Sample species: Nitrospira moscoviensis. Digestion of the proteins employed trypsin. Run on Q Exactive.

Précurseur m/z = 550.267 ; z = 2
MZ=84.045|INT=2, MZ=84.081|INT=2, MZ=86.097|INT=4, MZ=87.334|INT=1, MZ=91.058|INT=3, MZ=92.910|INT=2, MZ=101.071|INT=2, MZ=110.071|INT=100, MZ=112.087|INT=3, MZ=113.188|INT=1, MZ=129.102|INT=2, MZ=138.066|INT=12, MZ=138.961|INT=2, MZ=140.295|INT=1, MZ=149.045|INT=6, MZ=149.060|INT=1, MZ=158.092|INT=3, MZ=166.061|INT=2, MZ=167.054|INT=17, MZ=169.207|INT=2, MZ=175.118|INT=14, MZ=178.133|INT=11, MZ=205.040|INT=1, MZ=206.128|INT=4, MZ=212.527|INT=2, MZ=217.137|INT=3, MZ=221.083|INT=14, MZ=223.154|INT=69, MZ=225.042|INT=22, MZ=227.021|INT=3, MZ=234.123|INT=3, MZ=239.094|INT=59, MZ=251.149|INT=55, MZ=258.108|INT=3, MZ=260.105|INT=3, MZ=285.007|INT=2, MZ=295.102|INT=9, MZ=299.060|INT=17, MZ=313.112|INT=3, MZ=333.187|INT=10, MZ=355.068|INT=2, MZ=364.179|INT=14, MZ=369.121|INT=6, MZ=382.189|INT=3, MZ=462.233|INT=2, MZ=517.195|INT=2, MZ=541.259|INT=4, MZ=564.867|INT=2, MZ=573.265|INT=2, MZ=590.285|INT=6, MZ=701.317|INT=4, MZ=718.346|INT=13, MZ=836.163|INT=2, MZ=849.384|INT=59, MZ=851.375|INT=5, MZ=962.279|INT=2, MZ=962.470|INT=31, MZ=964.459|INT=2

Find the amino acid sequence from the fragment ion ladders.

Precursor m/z = 550.267, charge = 2+, neutral mass = 1098.519 Da.

y series read C-terminus first; origin at water plus a proton (19.018):
y1 175.118: +156.100 = R
y3 333.187: +158.069 = a gap (could be A + S, or G + T, in either order)
y4 462.233: +129.046 = E
y5 590.285: +128.052 = Q
y6 718.346: +128.061 = Q
y7 849.384: +131.038 = M
y8 962.470: +113.086 = L/I
Delta mass, final y ion to intact peptide (MH+): 137.06 = H

b series, N-terminal residue first, counted from a proton (1.007):
b2 251.149: +250.142 = a gap (could be H + L/I, in either order)
b3 382.189: +131.040 = M

So far the sequence reads HLMQQE<gap 158.069>R, with masses in place of the unread parts. Any L could be I.

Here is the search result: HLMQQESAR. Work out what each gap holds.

158.069: SA, 158.069 by calculation
Calculated mass 1098.524 Da; observed 1098.519 Da.

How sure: 99%
Peak identities: 84.045 -> E-H2O immonium | 86.097 -> L/I immonium | 101.071 -> Q immonium | 110.071 -> H immonium | 112.087 -> R-NH3 immonium | 158.092 -> y1-NH3 | 175.118 -> y1 | 223.154 -> a2 | 251.149 -> b2 | 258.108 -> internal QE | 260.105 -> internal MQ | 333.187 -> y3 | 364.179 -> b3-H2O | 382.189 -> b3 | 462.233 -> y4 | 541.259 -> prec-H2O++ | 573.265 -> y5-NH3 | 590.285 -> y5 | 701.317 -> y6-NH3 | 718.346 -> y6 | 849.384 -> y7 | 962.470 -> y8